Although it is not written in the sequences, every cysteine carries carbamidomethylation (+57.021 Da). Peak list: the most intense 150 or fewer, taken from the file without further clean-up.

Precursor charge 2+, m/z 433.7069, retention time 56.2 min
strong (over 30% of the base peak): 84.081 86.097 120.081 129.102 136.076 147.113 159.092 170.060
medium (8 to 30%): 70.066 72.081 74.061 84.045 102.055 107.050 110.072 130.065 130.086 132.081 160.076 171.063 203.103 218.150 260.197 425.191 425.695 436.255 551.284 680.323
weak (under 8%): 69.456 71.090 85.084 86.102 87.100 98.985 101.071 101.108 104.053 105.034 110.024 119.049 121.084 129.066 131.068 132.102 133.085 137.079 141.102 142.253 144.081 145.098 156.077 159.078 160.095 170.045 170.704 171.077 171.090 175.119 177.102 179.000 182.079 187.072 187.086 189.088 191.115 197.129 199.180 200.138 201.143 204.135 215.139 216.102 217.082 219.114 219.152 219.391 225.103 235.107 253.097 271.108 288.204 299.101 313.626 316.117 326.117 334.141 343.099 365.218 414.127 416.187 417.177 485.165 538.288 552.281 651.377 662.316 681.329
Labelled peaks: imm. E-18 at 84.045 | imm. K-17 at 84.081 | imm. K-17 iso1 at 85.084 | imm. K at 101.108 | imm. E at 102.055 | imm. F at 120.081 | imm. F iso1 at 121.084 | y1-18 at 129.102 | y1-17 at 130.086 | y1 at 147.113 | imm. W at 159.092 | imm. W iso1 at 160.095 | y2-18 at 200.138 | y2 at 218.150 | y2 iso1 at 219.152 | EDA internal at 316.117 | DAF internal at 334.141 | y3 at 365.218 | precursor-17^2 at 425.191 | precursor-17^2 iso1 at 425.695 | y4 at 436.255 | y5 at 551.284 | y6-18 at 662.316 | y6 at 680.323 | y6 iso1 at 681.329
Putative peptide: WEDAFAK (prob. 0.99)
Elemental formula: C41H55N9O12
Theoretical neutral mass: 865.3970 Da
Error: +2.6 ppm
Cleavages seen: 6 of 6
Organism: Homo sapiens
Observed mass: 865.399 Da

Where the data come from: The sample was obtained from Homo sapiens. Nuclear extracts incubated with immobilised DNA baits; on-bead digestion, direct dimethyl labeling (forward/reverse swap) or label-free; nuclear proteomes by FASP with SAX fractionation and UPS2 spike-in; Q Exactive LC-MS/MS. Experimental condition: material: peripheral blood mononuclear cell nuclear extract; treatment: none (nuclear proteome); extract: nuclear extract, FASP digest; method: label-free, SAX fractionation; fraction: SAX pH 5. Digest: trypsin. The peptide ions were fragmented by HCD.